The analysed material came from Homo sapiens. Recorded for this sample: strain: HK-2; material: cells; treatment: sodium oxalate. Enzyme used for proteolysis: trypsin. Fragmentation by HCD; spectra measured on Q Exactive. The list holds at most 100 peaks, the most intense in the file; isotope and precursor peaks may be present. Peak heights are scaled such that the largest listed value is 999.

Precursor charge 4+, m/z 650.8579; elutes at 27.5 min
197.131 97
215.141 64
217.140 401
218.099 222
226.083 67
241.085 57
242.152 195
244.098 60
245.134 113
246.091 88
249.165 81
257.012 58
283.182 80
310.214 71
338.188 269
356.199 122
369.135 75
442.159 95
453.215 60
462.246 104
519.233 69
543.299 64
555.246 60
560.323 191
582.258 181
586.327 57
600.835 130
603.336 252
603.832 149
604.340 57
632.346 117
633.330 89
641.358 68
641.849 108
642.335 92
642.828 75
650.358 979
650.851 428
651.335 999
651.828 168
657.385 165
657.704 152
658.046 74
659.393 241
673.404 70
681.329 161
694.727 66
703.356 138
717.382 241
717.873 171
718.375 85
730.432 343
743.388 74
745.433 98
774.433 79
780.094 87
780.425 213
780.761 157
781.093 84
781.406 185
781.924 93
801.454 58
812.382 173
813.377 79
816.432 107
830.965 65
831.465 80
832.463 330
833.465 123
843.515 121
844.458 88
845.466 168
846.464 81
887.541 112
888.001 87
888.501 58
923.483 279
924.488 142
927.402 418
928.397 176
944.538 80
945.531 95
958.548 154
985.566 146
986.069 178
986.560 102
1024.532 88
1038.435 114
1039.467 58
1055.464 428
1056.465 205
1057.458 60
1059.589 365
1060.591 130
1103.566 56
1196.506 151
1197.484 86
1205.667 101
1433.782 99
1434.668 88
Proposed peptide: MLQEEPVIVKPMPGKPNTQNPPR (highly likely)
PTMs: none
Molecular formula: C114H190N32O33S2
Intensity explained: 21%
Bond coverage: 10 of 22
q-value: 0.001
Measured neutral mass: 2599.402 Da
Specificity: one end was not made by the enzyme
Identified fragments: y8 at 923.483 | y8²⁺ at 462.246 | y11 at 1205.667 | y11²⁺ at 603.336 | y13²⁺ at 717.382 | y14²⁺ at 781.406 | y15²⁺ at 830.965 | y18²⁺ at 985.566 | y18³⁺ at 657.385 | y20³⁺ at 743.388 | b2 at 245.134 | b16²⁺ at 888.001 | b19²⁺ at 1059.589 | a2 at 217.140 | y11²⁺+i at 603.832 | y15²⁺+i at 831.465 | b16²⁺+i at 888.501 | y8+i at 924.488 | y18²⁺+i at 986.069